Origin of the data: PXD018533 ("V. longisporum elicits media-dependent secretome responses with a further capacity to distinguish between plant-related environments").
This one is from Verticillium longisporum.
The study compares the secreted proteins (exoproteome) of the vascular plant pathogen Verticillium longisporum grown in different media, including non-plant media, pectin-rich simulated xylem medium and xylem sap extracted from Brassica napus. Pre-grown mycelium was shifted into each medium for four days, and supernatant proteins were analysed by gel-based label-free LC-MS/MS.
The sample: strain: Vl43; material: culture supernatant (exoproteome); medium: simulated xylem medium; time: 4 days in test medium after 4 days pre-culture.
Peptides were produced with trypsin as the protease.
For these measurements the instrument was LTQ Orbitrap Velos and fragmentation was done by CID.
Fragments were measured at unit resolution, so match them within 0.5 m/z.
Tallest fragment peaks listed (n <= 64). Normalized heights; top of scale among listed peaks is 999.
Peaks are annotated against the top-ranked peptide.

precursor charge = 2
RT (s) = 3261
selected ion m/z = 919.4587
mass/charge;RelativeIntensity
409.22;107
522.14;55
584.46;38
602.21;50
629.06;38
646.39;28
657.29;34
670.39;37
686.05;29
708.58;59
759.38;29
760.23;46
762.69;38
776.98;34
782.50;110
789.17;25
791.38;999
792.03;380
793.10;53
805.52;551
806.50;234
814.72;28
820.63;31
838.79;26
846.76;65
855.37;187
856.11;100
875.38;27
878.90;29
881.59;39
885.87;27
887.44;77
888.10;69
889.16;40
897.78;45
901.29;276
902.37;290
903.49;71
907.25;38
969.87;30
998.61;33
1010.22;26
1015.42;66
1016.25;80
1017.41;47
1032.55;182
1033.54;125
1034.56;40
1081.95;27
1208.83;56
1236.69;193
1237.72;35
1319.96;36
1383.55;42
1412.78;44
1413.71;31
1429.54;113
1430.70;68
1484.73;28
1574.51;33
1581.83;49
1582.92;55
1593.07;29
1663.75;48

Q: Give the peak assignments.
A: 409.22 = y3, 522.14 = y4, 584.46 = b6-18, 602.21 = b6, 708.58 = y5, 782.50 = y13-18^2+, 791.38 = y13^2+, 805.52 = y6, 855.37 = y14^2+, 901.29 = b9-18 or y7-18, 902.37 = b9-17 or y7-17, 1032.55 = y8, 1236.69 = y10, 1237.72 = y10 13C, 1412.78 = b13-17, 1413.71 = b13-17 13C, 1429.54 = b13, 1430.70 = b13 13C, 1484.73 = y12, 1581.83 = y13, 1582.92 = y13 13C, 1663.75 = b15

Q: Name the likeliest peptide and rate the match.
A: AGQPTM[Oxidation]GFLNPWLYAR
Reliability: very high, 99%

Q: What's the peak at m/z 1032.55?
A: m/z 1032.55 = y8; the last 8 residues (LNPWLYAR), charge 1+.